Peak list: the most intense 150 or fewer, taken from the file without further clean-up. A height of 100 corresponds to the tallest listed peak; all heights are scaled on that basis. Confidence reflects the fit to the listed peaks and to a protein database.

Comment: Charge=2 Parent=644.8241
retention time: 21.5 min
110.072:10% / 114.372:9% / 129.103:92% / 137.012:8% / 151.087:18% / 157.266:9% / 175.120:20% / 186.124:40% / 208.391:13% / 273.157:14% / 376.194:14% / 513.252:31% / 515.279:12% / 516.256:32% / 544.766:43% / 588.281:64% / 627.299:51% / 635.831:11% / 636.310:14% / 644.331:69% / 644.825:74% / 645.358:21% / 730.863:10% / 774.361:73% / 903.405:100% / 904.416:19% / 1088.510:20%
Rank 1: LSGKEFNHNSR (confidence 99%)
Precursor error: +1.3 ppm
Intensity explained: 71%
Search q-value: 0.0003
Organism: Homo sapiens
Measured neutral mass: 1287.634 Da
Residues whose order the peaks leave open: N9-S10
Marked peaks:
175.120 y1 +R
376.194 y3 +NS
513.252 y4 +H
627.299 y5 +N
774.361 y6 +F
903.405 y7 +E
516.256 y8^2 +K
1088.510 y9 +G
544.766 y9^2
588.281 y10^2 +S
515.279 b5
636.310 prec-NH3^2
644.825 prec^2
186.124 GK internal
273.157 SGK internal
110.072 immonium H
904.416 y7 iso1

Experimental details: Species sampled: Homo sapiens. The protease used was trypsin. Measured on Q Exactive HF.